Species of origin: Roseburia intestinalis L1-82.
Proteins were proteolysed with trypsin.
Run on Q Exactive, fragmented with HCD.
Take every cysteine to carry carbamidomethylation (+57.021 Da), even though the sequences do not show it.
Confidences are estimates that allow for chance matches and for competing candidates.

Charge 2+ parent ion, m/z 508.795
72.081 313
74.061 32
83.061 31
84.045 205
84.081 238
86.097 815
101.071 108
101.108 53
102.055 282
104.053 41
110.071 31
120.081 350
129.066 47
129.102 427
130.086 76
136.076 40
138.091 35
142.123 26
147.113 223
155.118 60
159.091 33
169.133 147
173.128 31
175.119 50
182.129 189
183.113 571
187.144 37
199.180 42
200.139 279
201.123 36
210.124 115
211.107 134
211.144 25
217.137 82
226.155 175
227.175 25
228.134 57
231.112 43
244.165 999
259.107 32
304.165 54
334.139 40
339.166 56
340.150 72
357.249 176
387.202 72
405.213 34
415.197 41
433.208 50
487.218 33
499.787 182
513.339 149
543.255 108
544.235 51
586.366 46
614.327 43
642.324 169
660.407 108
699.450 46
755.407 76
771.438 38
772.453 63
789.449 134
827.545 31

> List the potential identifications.
#1 QVEFGVLPK | 0.99

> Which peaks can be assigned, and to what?
72.08 = immonium V, 84.05 = immonium E-H2O, 84.08 = immonium K-NH3, 86.10 = immonium L/I, 101.07 = a1, 101.11 = immonium K, 102.06 = immonium E, 120.08 = immonium F, 129.10 = y1-H2O, 130.09 = y1-NH3, 147.11 = y1, 200.14 = a2, 210.12 = b2-H2O, 211.11 = b2-NH3, 211.14 = int. LP, 226.16 = y2-H2O, 228.13 = b2, 244.17 = y2, 304.17 = int. FGV, 334.14 = int. EFG, 339.17 = b3-H2O, 340.15 = b3-NH3, 357.25 = y3, 433.21 = int. VEFG, 487.22 = b4-NH3, 499.79 = precursor-H2O++, 513.34 = y5, 543.26 = b5-H2O, 544.24 = b5-NH3, 642.32 = b6-H2O, 660.41 = y6, 755.41 = b7-H2O, 771.44 = y7-H2O, 789.45 = y7

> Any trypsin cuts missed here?
Zero missed sites.